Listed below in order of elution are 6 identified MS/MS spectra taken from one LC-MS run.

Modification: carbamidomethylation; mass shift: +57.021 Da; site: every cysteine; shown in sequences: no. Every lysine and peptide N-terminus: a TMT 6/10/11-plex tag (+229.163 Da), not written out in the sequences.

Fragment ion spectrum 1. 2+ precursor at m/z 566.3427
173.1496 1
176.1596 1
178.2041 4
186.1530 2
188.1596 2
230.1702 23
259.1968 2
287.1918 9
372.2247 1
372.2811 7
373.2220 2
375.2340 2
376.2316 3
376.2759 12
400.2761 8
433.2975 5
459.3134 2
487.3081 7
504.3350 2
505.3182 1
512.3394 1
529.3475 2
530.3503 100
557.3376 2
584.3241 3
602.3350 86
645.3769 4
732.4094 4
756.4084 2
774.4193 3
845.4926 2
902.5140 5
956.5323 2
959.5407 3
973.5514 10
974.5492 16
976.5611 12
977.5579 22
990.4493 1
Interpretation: GLSDPGK
Match probability: 0.99
PTMs: only the fixed ones; Precursor mass error: +0.6 ppm
Identified fragments: whole tag (230.1702); a1 (259.1968); b1 (287.1918); a2 (372.2811); y1 (376.2759); b2 (400.2761); y2 (433.2975); a3 (459.3134); b3 (487.3081); y3-H2O (512.3394); y3 (530.3503); p-H2O 2+ (557.3376); b4-H2O (584.3241); b4 (602.3350); y4 (645.3769); y5 (732.4094); b6 (756.4084); y6 (845.4926)

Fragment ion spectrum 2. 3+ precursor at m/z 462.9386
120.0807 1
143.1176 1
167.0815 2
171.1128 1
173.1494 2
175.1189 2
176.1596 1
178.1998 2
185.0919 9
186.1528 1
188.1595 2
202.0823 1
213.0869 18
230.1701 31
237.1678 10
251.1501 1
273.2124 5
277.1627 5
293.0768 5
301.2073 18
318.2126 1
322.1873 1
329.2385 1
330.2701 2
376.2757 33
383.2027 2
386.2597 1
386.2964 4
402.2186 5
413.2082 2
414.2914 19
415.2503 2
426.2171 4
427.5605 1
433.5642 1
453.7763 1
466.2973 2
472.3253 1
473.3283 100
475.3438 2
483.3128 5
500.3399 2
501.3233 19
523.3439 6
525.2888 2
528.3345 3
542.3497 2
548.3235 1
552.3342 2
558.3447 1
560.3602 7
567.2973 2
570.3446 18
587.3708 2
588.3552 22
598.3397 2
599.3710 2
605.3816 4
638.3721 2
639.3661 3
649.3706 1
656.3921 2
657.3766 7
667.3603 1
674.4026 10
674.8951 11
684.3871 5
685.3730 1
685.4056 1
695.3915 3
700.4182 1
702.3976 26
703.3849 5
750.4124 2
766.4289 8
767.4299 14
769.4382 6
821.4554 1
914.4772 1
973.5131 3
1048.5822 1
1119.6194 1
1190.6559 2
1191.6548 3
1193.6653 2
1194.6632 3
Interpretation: ALSSNPDPK
Match probability: 0.99
PTMs: only the fixed ones; Precursor mass error: +1.4 ppm
Identified fragments: int(PD-CO) (185.0919); int(SN) (202.0823); int(PD) (213.0869); whole tag (230.1701); y2 2+ (237.1678); a1 (273.2124); b1 (301.2073); y1 (376.2757); a2 (386.2964); b2 (414.2914); y2 (473.3283); b3-H2O (483.3128); b3 (501.3233); a4 (560.3602); b4-H2O (570.3446); b4 (588.3552); a5 (674.4026); b5-H2O (684.3871); b5-NH3 (685.3730); y4 (685.4056); b5 (702.3976); b7 (914.4772); y7 (973.5131)

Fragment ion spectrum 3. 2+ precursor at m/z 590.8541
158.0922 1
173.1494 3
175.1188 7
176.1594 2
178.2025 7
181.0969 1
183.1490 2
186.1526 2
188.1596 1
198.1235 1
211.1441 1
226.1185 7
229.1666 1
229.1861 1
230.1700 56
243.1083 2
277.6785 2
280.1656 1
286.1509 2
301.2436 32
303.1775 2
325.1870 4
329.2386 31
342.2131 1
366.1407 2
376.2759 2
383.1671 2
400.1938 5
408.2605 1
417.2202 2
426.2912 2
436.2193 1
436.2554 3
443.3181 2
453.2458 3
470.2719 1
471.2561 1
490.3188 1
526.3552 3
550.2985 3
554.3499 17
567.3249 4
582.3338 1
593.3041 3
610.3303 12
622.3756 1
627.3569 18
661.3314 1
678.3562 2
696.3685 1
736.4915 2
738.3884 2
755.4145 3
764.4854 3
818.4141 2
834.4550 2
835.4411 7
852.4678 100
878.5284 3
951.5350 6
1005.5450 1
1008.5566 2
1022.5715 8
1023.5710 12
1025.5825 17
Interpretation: VPQPLNQR
Match probability: 0.99
PTMs: only the fixed ones; Precursor mass error: +0.8 ppm
Identified fragments: y1-NH3 (158.0922); y1 (175.1188); int(PL-CO) (183.1490); int(PQ-CO) (198.1235); int(PL) (211.1441); int(PQ) (226.1185); whole tag (230.1700); int(NQ) (243.1083); y2-NH3 (286.1509); a1 (301.2436); y2 (303.1775); int(PLN) (325.1870); b1 (329.2386); y3-NH3 (400.1938); y3 (417.2202); b2 (426.2912); int(PQPL) (436.2554); int(QPLN) (453.2458); a3 (526.3552); int(PQPLN) (550.2985); b3 (554.3499); y5-NH3 (610.3303); y5 (627.3569); int(PQPLNQ) (678.3562); a5 (736.4915); y6-NH3 (738.3884); y6 (755.4145); b5 (764.4854); y7-NH3 (835.4411); y7 (852.4678); b6 (878.5284)

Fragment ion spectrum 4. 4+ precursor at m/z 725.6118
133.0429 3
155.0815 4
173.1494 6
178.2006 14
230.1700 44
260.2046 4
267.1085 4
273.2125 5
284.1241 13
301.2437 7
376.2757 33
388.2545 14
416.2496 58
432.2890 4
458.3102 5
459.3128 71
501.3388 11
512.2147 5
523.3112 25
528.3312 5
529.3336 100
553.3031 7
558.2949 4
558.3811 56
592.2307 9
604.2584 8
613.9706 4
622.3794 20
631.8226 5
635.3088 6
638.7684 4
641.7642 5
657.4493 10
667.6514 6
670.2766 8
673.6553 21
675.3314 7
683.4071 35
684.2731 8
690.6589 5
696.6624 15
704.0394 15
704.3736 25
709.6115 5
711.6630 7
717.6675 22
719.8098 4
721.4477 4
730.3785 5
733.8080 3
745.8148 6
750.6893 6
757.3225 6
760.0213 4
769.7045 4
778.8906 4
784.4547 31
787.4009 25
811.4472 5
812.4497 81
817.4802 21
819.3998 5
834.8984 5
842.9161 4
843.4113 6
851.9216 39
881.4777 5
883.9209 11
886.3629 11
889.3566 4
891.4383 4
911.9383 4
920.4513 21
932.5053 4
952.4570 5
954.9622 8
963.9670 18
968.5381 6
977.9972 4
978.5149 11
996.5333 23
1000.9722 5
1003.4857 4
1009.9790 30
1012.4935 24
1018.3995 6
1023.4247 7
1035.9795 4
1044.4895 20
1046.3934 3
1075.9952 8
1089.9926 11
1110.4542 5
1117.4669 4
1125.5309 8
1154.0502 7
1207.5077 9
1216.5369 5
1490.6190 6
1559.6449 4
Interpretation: WLPGEPSHENNRQEDCVVM(ox)K
Match probability: 0.99
PTMs: oxidation on M19; Precursor mass error: +0.8 ppm
Identified fragments: C(cam) immonium (133.0429); int(PG) (155.0815); whole tag (230.1700); int(HE) (267.1085); int(PGE) (284.1241); y1 (376.2757); a1 (388.2545); b1 (416.2496); y2-CH4SO (459.3128); a2 (501.3388); y2 (523.3112); b2 (529.3336); b8-H2O 2+ (558.2949); y3-CH4SO (558.3811); y3 (622.3794); b9 2+ (631.8226); b14 3+ (635.3088); y4-CH4SO (657.4493); b15 3+ (673.6553); b4 (683.4071); y15 3+ (696.6624); p-CH4SO 4+ (709.6115); y4 (721.4477); b17 3+ (760.0213); a5 (784.4547); y11-CH4SO 2+ (787.4009); b5 (812.4497); y5-CH4SO (817.4802); y11 2+ (819.3998); y12-CH4SO 2+ (851.9216); y5 (881.4777); y12 2+ (883.9209); y6-CH4SO (932.5053); b14 2+ (952.4570); a7 (968.5381); b7-H2O (978.5149); b7 (996.5333); b15-H2O 2+ (1000.9722); b15 2+ (1009.9790); y15-CH4SO 2+ (1012.4935); y15-NH3 2+ (1035.9795); y15 2+ (1044.4895); b16 2+ (1089.9926)

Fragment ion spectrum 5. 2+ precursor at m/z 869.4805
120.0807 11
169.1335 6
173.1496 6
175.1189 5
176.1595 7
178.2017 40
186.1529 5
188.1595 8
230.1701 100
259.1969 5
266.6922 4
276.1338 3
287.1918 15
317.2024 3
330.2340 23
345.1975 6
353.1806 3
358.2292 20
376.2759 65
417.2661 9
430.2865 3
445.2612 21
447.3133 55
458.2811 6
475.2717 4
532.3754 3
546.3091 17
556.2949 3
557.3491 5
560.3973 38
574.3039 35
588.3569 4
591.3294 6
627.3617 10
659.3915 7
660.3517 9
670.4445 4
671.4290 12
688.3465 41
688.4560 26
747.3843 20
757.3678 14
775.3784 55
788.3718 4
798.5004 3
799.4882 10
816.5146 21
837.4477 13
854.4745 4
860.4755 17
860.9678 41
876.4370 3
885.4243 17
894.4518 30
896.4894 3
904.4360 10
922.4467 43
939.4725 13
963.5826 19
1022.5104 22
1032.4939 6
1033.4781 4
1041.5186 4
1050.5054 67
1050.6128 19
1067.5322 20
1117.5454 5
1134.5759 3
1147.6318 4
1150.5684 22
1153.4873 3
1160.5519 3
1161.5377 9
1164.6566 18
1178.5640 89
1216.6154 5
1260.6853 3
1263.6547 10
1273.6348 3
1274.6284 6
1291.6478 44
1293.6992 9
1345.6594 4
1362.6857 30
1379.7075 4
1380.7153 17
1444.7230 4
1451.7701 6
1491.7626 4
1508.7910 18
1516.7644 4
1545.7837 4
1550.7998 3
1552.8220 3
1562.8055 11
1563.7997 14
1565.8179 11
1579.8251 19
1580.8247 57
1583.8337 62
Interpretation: GASENSFQQLAK
Match probability: 0.99
PTMs: only the fixed ones; Precursor mass error: +0.1 ppm
Identified fragments: F immonium (120.0807); whole tag (230.1701); a1 (259.1969); int(FQ) (276.1338); b1 (287.1918); a2 (330.2340); b2 (358.2292); y1 (376.2759); a3 (417.2661); y2-NH3 (430.2865); b3 (445.2612); y2 (447.3133); a4 (546.3091); b4-H2O (556.2949); y3 (560.3973); b4 (574.3039); a5 (660.3517); y4-H2O (670.4445); y4-NH3 (671.4290); b5 (688.3465); y4 (688.4560); a6 (747.3843); b6-H2O (757.3678); b6 (775.3784); y5-NH3 (799.4882); y5 (816.5146); p-H2O 2+ (860.4755); p-NH3 2+ (860.9678); a7 (894.4518); b7-H2O (904.4360); b7 (922.4467); y6 (963.5826); a8 (1022.5104); b8-H2O (1032.4939); b8-NH3 (1033.4781); b8 (1050.5054); y7 (1050.6128); y8-NH3 (1147.6318); a9 (1150.5684); b9-H2O (1160.5519); b9-NH3 (1161.5377); y8 (1164.6566); b9 (1178.5640); a10 (1263.6547); b10-H2O (1273.6348); b10-NH3 (1274.6284); b10 (1291.6478); y9 (1293.6992); b11-NH3 (1345.6594); b11 (1362.6857); y11 (1451.7701)

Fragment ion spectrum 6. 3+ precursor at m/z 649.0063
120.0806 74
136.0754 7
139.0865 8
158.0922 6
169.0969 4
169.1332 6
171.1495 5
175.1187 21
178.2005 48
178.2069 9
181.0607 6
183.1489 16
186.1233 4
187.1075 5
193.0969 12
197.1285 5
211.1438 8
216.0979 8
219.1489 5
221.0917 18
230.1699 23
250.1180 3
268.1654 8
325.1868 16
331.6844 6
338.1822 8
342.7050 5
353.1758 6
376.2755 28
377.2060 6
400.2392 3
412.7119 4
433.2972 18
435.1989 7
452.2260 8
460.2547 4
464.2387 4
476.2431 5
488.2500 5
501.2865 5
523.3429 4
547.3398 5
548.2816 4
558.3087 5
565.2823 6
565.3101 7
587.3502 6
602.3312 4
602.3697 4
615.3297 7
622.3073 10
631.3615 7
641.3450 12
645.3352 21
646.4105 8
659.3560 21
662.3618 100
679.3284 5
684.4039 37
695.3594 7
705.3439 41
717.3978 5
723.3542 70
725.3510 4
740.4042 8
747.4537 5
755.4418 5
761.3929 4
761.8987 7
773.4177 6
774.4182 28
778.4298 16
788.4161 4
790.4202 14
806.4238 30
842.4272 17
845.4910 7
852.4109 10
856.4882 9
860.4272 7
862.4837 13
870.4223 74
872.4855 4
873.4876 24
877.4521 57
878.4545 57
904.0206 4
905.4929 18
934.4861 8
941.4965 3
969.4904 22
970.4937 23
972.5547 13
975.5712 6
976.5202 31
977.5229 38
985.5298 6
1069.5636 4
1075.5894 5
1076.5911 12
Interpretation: M(ox)STGTFVVSQPLNYR
Match probability: 0.99
PTMs: oxidation on M1; Precursor mass error: -0.4 ppm
Identified fragments: F immonium (120.0806); Y immonium (136.0754); y1-NH3 (158.0922); int(VS-H2O) (169.0969); y1 (175.1187); int(PL-CO) (183.1489); int(VS) (187.1075); int(PL) (211.1438); int(SQ) (216.0979); whole tag (230.1699); int(PLN) (325.1868); y5 2+ (331.6844); y2 (338.1822); b1 (377.2060); b2-CH4SO (400.2392); y3-NH3 (435.1989); y3 (452.2260); b2 (464.2387); int(PLNY) (488.2500); b3-CH4SO (501.2865); y4-NH3 (548.2816); b4-CH4SO (558.3087); b3 (565.2823); y4 (565.3101); b4 (622.3073); y5-NH3 (645.3352); b5-CH4SO (659.3560); y5 (662.3618); a5 (695.3594); b5-H2O (705.3439); b5 (723.3542); y6 (790.4202); b6-CH4SO (806.4238); a6 (842.4272); b6-H2O (852.4109); y7-NH3 (860.4272); b6 (870.4223); y7 (877.4521); y7 M+1 (878.4545); b7-CH4SO (905.4929); a7 (941.4965); b7 (969.4904); b7 M+1 (970.4937); y8 (976.5202); y8 M+1 (977.5229); y9 (1075.5894)

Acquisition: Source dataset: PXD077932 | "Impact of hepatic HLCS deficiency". In terms of species, the sample is from Mus musculus. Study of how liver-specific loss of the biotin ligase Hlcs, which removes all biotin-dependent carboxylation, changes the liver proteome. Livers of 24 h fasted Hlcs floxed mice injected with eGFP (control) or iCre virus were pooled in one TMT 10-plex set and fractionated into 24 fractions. Liver lysed in 8 M urea/TEAB, digested with LysC and trypsin, TMT 10-plex labelled, basic pH reverse-phase fractionation into 24 fractions, each run 2 h on Easy nLC 1200 with Orbitrap Fusion Lumos, HCD MS2. Digested with trypsin. These are HCD spectra acquired on Orbitrap Fusion Lumos.